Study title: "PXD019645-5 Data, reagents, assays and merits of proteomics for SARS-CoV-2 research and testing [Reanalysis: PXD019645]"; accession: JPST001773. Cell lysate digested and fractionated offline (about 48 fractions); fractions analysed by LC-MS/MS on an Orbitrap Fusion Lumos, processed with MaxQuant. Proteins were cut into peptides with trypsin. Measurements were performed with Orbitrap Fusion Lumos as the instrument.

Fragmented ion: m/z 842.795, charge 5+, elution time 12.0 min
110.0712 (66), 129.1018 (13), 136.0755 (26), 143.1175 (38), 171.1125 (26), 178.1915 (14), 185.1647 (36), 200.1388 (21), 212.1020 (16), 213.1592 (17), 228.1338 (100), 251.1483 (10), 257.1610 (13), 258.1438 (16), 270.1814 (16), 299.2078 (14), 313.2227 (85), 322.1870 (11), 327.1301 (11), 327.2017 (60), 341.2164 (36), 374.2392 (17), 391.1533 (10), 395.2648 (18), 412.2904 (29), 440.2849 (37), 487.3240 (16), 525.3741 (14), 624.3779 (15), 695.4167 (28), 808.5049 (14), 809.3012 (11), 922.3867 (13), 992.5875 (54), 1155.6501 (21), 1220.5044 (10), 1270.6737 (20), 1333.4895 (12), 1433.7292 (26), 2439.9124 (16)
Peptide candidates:
- LGGIVLPNDGQC[Carbamidomethyl]HLENNM[Oxidation]YTM[Oxidation]SHYYDYPSIAHLVQK, 0.90
Molecular formula: C185H277N49O58S3; Calculated mass: 4208.9394 Da; Cleavages seen: 13 of 35; Precursor neutral mass: 4208.939 Da; Residues whose order the peaks leave open: L1-G2, L6-Y24, P28-S29, V34-K36
Peak labels: 110.0712 is H immonium, 129.1018 is y1-H2O, 136.0755 is Y immonium, 143.1175 is a2, 171.1125 is b2, 185.1647 is int(IV-CO), 200.1388 is a3, 212.1020 is int(PN), 213.1592 is int(IV), 228.1338 is b3, 251.1483 is int(HL), 257.1610 is y2-H2O, 258.1438 is y2-NH3, 270.1814 is int(GIV), 313.2227 is a4, 322.1870 is int(IAH), 327.1301 is int(PND), 327.2017 is int(GGIV), 341.2164 is b4, 374.2392 is y3, 412.2904 is a5, 440.2849 is b5, 487.3240 is y4, 624.3779 is y5, 695.4167 is y6, 808.5049 is y7, 992.5875 is y9, 1155.6501 is y10, 1270.6737 is y11, 1433.7292 is y12